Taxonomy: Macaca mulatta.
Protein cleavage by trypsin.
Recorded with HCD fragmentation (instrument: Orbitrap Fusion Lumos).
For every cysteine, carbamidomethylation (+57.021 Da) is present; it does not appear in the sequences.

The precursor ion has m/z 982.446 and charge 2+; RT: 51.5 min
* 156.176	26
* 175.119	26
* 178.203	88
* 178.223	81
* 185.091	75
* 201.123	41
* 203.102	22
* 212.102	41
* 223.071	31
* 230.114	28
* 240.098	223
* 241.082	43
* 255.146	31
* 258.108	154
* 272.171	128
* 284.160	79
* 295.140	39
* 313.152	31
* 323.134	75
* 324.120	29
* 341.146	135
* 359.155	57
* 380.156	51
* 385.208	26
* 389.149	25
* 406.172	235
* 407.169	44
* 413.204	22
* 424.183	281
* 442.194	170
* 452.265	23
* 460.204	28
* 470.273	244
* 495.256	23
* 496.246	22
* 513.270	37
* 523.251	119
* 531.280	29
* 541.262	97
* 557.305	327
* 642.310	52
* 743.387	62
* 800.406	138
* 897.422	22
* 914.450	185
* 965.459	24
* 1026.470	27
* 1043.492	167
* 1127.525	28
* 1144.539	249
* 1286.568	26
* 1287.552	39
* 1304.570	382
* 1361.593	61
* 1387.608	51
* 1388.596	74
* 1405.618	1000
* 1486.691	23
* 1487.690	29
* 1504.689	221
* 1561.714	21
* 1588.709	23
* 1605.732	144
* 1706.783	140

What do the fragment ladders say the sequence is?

The precursor at m/z 982.446 with charge 2+ has a neutral mass of 1962.877 Da.

y series | from C-terminus | start H2O + H+ (19.018):
y1 175.119: +156.101 = R
y2 272.171: +97.052 = P
y4 470.273: +198.102 = a gap (could be P + T, in either order)
y5 557.305: +87.032 = S
y6 743.387: +186.082 = W
y7 800.406: +57.019 = G
y8 914.450: +114.044 = N
y9 1043.492: +129.042 = E
y10 1144.539: +101.047 = T
y11 1304.570: +160.031 = C(+57.02)
y12 1405.618: +101.048 = T
y13 1504.689: +99.071 = V
y14 1605.732: +101.043 = T
y15 1706.783: +101.051 = T
Going from the last y ion to the whole peptide (MH+): 257.10 = a gap (could be A + W, or C(+57.02) + P, or E + Q, in either order)

In the b series, reading runs from the N-terminus and begins at a proton (1.007):
b2 258.108: +257.101 = a gap (could be A + W, or C(+57.02) + P, or E + Q, in either order)
b3 359.155: +101.047 = T
b4 460.204: +101.049 = T

What the steps support is (257.101 Da)TTVTCTENGWS(198.102 Da)PR; they leave the rest open.

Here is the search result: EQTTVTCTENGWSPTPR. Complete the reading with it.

The gap of 257.101 is EQ, calculated 257.101.
The gap of 198.102 is PT, calculated 198.100.
Total: 1962.874 Da calculated, 1962.877 Da from the precursor.

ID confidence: high
Fragment annotation:
- y1, 175.12
- int SP, 185.09
- int TV, 201.12
- int TT, 203.10
- a2, 230.11
- b2-18, 240.10
- b2-17, 241.08
- y2-17, 255.15
- b2, 258.11
- y2, 272.17
- b3-18, 341.15
- b3, 359.16
- b4-18, 442.19
- y4-18, 452.27
- b4, 460.20
- y4, 470.27
- b5-18, 541.26
- y5, 557.31
- b6-18, 642.31
- y6, 743.39
- y7, 800.41
- y8-17, 897.42
- y8, 914.45
- y9-17, 1026.47
- y9, 1043.49
- y10, 1144.54
- y11-18, 1286.57
- y11-17, 1287.55
- y11, 1304.57
- y12-18, 1387.61
- y12-17, 1388.60
- y12, 1405.62
- y13, 1504.69
- y14-17, 1588.71
- y14, 1605.73
- y15, 1706.78